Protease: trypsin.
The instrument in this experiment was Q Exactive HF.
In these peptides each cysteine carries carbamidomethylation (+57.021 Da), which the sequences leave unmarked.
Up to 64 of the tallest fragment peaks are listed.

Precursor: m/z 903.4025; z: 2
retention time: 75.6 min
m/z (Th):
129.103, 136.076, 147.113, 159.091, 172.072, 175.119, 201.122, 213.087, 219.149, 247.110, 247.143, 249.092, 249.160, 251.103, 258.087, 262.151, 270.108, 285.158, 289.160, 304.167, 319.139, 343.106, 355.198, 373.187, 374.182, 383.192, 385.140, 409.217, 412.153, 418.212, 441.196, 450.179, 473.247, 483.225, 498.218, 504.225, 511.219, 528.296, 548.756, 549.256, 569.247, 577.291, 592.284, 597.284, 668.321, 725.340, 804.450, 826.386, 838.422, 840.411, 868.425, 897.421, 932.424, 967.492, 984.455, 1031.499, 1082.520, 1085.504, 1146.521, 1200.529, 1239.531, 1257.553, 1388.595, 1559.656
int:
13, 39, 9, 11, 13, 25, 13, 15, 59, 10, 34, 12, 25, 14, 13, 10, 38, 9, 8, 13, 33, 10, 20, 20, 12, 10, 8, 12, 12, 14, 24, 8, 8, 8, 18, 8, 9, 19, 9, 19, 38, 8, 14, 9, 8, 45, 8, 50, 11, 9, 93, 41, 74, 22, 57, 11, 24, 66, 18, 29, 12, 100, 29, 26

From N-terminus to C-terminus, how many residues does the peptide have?
The peptide is 17 residues long.

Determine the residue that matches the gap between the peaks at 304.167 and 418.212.
A gap of 114.045 fits asparagine (N), residue mass 114.043.

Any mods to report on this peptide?
None to report.

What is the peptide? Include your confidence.
VFGNMGDTSATGVCFSR
Confidence: high
Other candidates: none

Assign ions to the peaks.
175.12	y(1)+
262.15	y(2)+
409.22	y(3)+
569.25	y(4)+
668.32	y(5)+
725.34	y(6)+
826.39	y(7)+
897.42	y(8)+
984.46	y(9)+
1085.50	y(10)+
1200.53	y(11)+
1257.55	y(12)+
1388.60	y(13)+
1559.66	y(15)+
247.14	b(2)+
304.17	b(3)+
418.21	b(4)+
1239.53	y(12)-H2O+
219.15	a(2)+
172.07	internal GN
319.14	internal FGN
450.18	internal FGNM

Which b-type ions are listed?
b2, b3 and b4.

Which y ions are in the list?
y1, y2, y3, y4, y5, y6, y7, y8, y9, y10, y11, y12, y13 and y15.